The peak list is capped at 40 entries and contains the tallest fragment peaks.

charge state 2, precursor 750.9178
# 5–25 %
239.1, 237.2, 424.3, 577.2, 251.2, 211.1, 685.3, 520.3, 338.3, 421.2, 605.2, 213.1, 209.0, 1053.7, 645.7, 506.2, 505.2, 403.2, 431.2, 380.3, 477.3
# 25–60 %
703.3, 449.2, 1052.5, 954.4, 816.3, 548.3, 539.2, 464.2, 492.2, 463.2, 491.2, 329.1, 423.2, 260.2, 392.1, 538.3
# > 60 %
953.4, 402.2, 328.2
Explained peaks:
211.1 → b(2)
328.2 → y(3)-NH3
402.2 → y(4)
403.2 → y(4) iso1
421.2 → a(4)
431.2 → b(4)-H2O
449.2 → b(4)
477.3 → y(9)^2
520.3 → a(5)
548.3 → b(5)
685.3 → b(6)
703.3 → y(7)
816.3 → y(8)
953.4 → y(9)
954.4 → y(9) iso1
1052.5 → y(10)
1053.7 → y(10) iso1
Ranking:
1. PLTHVHISVDGAVR (0.90)
Modified residues: none
Elemental formula: C66H109N21O19
Monoisotopic mass: 1499.8209 Da
Error: +0.1 ppm
Explained intensity: 53%
Cleavages seen: 6 of 13
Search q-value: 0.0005
From protein: Chaperone protein HtpG (htpG, P46208)
Location: 265-278
Taxon: Bacillus subtilis
Stretches of unproven order: P1-L2, T3-H4, S8-D10, G11-R14

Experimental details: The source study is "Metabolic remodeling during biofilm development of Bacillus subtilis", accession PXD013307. Species sampled: Bacillus subtilis subsp. subtilis NCIB 3610 = ATCC 6051 = DSM 10. The sample: strain: NCIB 3610; material: pellicle biofilm cells; time: 32 h. Digested with trypsin. The method of fragmentation was HCD. Low-resolution MS/MS; allow 0.5 m/z on fragment masses.